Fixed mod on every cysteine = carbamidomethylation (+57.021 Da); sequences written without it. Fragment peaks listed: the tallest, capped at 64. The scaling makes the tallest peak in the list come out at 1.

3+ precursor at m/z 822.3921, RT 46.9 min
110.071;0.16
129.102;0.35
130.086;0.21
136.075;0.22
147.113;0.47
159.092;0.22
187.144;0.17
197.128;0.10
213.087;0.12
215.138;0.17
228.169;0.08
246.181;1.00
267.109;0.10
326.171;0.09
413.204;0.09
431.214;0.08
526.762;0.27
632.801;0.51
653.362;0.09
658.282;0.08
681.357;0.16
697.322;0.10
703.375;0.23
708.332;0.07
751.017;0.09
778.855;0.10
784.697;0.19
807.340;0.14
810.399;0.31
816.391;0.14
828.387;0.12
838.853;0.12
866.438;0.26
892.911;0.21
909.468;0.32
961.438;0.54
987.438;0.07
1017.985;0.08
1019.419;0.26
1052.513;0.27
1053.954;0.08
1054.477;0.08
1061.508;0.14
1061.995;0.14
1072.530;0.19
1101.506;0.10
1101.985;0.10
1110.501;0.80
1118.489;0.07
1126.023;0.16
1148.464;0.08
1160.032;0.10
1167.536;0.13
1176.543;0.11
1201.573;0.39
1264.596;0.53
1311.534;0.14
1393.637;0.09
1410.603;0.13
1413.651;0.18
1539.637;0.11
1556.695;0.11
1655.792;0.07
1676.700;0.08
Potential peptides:
1. LTESLHEVYEPDWYGREDVK, probability 99%
Modifications: none
Elemental formula: C111H161N27O37
Error: -0.1 ppm
Matched intensity: 84%
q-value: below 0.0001
Order not shown by the fragments: E3-S4, G15-D18
Annotated peaks:
y(2): 246.181
b(18)^2: 1110.501
y(15)^2: 961.438
y(10): 1264.596
y(10)^2: 632.801
y(1): 147.113
b(10): 1201.573
y(1)-H2O: 129.102
b(8): 909.468
b(7): 810.399
y(8)^2: 526.762
y(8): 1052.513
y(7): 866.438
y(6): 703.375
imm. W: 159.092
imm. Y: 136.075
y(1)-NH3: 130.086
y(14)^2: 892.911
y(19)^3: 784.697
b(9): 1072.530
b(12): 1413.651
a(2): 187.144
b(2): 215.138
b(6): 681.357
y(18)^2: 1126.023
imm. H: 110.071
prec-H2O^3: 816.391
y(9): 1167.536
internal PD: 213.087
y(13)^2: 828.387
y(12): 1556.695
y(19)^2: 1176.543
b(19)^2: 1160.032
b(2)-H2O: 197.128
b(18)-NH3^2: 1101.985
y(12)^2: 778.855
y(11)^2: 697.322
internal HE: 267.109
a(6): 653.362
b(4)-H2O: 413.204
y(18)^3: 751.017
y(11): 1393.637
b(3)-H2O: 326.171
y(16)^2: 1017.985
b(4): 431.214
y(2)-H2O: 228.169

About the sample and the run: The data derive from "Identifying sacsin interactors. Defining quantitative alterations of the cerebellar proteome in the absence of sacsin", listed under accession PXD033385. Species in the dataset: Homo sapiens and Mus musculus. Conditions of this sample: strain: C57BL/6; material: cerebellum; genotype: Sacs knockout; extract: whole tissue lysate (8 M urea); method: Orbitrap Exploris 480. Enzymatic digestion was performed using trypsin. Peptide fragmentation: HCD.